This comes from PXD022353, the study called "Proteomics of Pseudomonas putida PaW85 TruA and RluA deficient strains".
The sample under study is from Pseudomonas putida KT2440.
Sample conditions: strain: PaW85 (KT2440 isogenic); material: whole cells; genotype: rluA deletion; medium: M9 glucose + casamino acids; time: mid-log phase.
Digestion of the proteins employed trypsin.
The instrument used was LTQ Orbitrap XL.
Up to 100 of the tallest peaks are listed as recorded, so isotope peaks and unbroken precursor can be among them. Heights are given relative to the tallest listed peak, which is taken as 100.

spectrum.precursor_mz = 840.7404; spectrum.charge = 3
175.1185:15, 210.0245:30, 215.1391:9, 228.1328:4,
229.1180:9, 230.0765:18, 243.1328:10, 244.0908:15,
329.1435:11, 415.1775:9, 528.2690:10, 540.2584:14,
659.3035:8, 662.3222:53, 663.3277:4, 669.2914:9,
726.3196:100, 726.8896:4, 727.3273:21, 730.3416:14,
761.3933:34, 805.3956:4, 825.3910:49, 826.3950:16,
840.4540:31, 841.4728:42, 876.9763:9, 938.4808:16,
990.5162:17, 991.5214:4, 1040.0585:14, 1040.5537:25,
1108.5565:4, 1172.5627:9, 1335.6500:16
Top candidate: ADVELMAINEVYSFLVGEAFM(ox)R
Match confidence: secure, 99%
Modifications: oxidation on M21
Chemical formula: C113H174N26O35S2
Calculated monoisotopic mass: 2519.2076 Da
Mass error: -3.3 ppm
Share of listed intensity explained: 67%
Bonds covered: 12 of 21
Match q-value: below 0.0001
Source protein: Indole-3-glycerol phosphate synthase (trpC, Q88QR6)
Taxon: Pseudomonas putida
Measured neutral mass: 2519.199 Da
Residues the ladder does not order: A1-E4, I8-V11, S13-F14, A19-M21
Peak assignments:
  175.1185 y1
  215.1391 EL-CO internal
  228.1328 IN internal
  229.1180 VE internal
  243.1328 EL internal
  244.0908 NE internal
  415.1775 b4
  528.2690 b5
  540.2584 y4
  659.3035 b6
  662.3222 y6-CH4SO
  663.3277 y6-CH4SO isotope
  669.2914 y5
  726.3196 y6
  727.3273 y6 isotope
  730.3416 b7
  761.3933 y7-CH4SO
  825.3910 y7
  826.3950 y7 isotope
  938.4808 y8
  1172.5627 y10
  1335.6500 y11